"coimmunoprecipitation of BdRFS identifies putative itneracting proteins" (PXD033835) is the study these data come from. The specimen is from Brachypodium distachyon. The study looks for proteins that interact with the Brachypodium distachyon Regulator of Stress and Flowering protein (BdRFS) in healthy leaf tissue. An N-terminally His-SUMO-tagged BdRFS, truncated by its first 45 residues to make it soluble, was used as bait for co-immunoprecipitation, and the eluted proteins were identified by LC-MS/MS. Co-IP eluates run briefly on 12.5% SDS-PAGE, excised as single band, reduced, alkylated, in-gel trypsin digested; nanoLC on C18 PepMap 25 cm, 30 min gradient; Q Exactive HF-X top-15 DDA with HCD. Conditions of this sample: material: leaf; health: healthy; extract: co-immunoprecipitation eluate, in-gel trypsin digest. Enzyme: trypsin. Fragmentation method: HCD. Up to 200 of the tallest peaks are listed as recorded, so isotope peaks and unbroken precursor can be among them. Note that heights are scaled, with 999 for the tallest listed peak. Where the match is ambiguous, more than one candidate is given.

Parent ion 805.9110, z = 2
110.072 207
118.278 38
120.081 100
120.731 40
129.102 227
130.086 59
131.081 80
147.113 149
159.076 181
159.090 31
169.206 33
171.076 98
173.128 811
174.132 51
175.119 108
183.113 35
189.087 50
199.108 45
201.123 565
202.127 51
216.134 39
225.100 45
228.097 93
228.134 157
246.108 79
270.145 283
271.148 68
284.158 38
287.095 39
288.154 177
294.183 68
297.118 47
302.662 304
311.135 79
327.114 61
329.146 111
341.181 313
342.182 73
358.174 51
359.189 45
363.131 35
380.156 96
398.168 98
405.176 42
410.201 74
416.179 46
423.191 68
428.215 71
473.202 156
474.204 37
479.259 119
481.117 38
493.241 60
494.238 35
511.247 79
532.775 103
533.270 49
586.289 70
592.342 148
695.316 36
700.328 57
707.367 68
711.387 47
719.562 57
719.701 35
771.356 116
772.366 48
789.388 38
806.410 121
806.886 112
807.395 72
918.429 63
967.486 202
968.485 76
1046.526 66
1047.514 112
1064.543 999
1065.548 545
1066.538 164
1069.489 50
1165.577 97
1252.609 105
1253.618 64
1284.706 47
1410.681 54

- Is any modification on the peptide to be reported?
  No modification to report.

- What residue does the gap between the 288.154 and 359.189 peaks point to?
  It works out to 71.035, which fits alanine (A) (residue mass 71.037).

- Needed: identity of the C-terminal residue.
  Lysine, i.e. K.

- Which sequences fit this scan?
  SISASTPPYDLNAFK (99%)

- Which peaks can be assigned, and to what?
  120.081: imm(F), 129.102: y1-H2O, 130.086: y1-NH3, 131.081: internal-SA-CO, 147.113: y1, 159.076: internal-SA, 171.076: internal-ST-H2O, 173.128: a2, 174.132: a2 M+1, 183.113: b2-H2O, 189.087: internal-ST, 199.108: internal-TP, 201.123: b2, 202.127: b2 M+1, 228.097: internal-SAS-H2O, 228.134: internal-LN, 246.108: internal-SAS, 270.145: b3-H2O, 271.148: b3-H2O M+1, 288.154: b3, 294.183: y2, 341.181: b4-H2O, 342.182: b4-H2O M+1, 358.174: internal-PPY, 359.189: b4, 428.215: b5-H2O, 473.202: internal-PPYD, 474.204: internal-PPYD M+1, 479.259: y4, 532.775: y9^2, 586.289: internal-PPYDL, 592.342: y5, 700.328: internal-PPYDLN, 707.367: y6, 967.486: y8, 968.485: y8 M+1, 1046.526: y9-H2O, 1047.514: y9-NH3, 1064.543: y9, 1065.548: y9 M+1, 1165.577: y10, 1252.609: y11, 1253.618: y11 M+1, 1410.681: y13